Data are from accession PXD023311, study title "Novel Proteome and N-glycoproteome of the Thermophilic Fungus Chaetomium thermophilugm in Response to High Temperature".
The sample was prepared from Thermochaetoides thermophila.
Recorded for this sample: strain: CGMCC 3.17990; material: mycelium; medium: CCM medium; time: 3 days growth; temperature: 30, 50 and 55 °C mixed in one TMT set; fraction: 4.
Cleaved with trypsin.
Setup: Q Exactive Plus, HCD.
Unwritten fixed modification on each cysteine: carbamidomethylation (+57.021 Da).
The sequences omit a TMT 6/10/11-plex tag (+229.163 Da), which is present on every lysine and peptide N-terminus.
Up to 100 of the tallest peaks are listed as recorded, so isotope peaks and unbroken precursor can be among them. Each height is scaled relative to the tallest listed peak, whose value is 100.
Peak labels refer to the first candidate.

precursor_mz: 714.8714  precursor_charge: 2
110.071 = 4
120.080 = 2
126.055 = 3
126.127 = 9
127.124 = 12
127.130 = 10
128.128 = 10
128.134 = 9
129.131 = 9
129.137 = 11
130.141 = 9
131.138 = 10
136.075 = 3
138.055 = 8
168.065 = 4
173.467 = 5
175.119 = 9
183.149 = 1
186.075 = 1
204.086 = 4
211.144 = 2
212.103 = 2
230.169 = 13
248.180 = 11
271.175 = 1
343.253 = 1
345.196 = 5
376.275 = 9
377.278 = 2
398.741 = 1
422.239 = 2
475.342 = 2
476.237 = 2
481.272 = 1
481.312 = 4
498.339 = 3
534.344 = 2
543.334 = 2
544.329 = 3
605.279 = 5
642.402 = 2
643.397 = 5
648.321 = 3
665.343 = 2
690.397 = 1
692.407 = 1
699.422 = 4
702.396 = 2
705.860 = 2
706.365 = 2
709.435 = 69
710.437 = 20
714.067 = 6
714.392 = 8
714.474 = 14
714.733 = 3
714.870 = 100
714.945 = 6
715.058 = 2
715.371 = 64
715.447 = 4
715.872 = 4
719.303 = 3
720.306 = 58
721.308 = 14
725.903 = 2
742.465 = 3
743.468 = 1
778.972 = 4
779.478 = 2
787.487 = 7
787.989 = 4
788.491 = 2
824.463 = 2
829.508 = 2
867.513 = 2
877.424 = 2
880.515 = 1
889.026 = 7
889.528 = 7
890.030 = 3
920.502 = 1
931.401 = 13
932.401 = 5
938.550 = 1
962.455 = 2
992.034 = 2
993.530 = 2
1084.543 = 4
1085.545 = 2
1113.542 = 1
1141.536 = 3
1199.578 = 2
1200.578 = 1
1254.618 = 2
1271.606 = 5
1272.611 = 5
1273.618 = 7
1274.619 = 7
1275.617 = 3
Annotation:
126.127 → tag reporter
127.124 → tag reporter
127.130 → tag reporter
128.128 → tag reporter
128.134 → tag reporter
129.131 → tag reporter
129.137 → tag reporter
130.141 → tag reporter
131.138 → tag reporter
175.119 → y(1)
183.149 → internal PL-CO
211.144 → internal PL
212.103 → internal PN
230.169 → intact tag
271.175 → y(2)-NH3
345.196 → b(1)
422.239 → internal PNPL
476.237 → b(2)
481.312 → y(4)-NH3
498.339 → y(4)
605.279 → b(3)
692.407 → y(6)-NH3
705.860 → p-H2O^2
706.365 → p-H2O^2+i
709.435 → y(6)
710.437 → y(6)+i
714.870 → p^2
715.371 → p^2+i
715.872 → p^2+2i
720.306 → b(4)
721.308 → b(4)+i
824.463 → y(7)
931.401 → b(6)
932.401 → b(6)+i
1084.543 → y(9)
1085.545 → y(9)+i
1113.542 → a(8)
1141.536 → b(8)
1254.618 → b(9)
Assignment: DMEDPNPLIR [firm]
Mods: only the fixed ones; Molecular formula: C58[13C]4H102N15[15N]O20S; Monoisotopic mass: 1427.7282 Da; Mass error: +0.1 ppm; Bond coverage: 7 of 9; Protein match: AP complex subunit beta (CTHT_0039490, G0S4A6); Taxon: Chaetomium thermophilum; Residues the ladder does not order: P5-N6, P7-L8
Looks chimeric with: ELAVGPAAVDNPDCEK (3+), giving y(1) 376.275, b(3) 543.334, b(4) 642.402, y(3) 665.343, b(5) 699.422, b(7) 867.513, y(5) 877.424, b(8) 938.550